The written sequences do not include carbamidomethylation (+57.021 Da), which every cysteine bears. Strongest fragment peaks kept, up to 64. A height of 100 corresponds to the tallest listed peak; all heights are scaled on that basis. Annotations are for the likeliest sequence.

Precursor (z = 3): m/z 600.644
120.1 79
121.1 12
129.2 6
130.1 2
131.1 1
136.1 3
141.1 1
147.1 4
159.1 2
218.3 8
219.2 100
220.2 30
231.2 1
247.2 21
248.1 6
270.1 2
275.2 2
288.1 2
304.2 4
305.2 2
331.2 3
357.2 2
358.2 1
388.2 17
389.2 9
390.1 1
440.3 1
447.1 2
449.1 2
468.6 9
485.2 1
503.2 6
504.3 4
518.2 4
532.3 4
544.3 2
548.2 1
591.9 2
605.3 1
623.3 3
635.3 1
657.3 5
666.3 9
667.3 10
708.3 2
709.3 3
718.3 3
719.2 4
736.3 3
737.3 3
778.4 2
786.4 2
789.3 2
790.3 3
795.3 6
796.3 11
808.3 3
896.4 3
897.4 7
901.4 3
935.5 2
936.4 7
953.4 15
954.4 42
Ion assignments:
136.1  Y immonium
147.1  y1
623.3  y5
657.3  b6
786.4  y6
901.4  y7
Candidate peptides:
1. KNVDSILEDYANYKK (0.98)
Elemental formula: C80H126N20O27; Explained intensity: 4%; Bond coverage: 5 of 14; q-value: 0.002; Stretches of unproven order: K1-I6, L7-E8, A11-K14

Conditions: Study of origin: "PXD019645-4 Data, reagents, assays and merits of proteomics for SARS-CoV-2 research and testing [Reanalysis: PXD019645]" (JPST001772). Cell lysates digested, fractionated, analysed by LC-MS/MS on an Orbitrap Fusion Lumos. Digested with trypsin. Spectrometer: Orbitrap Fusion Lumos. Low-resolution MS/MS; allow 0.5 m/z on fragment masses.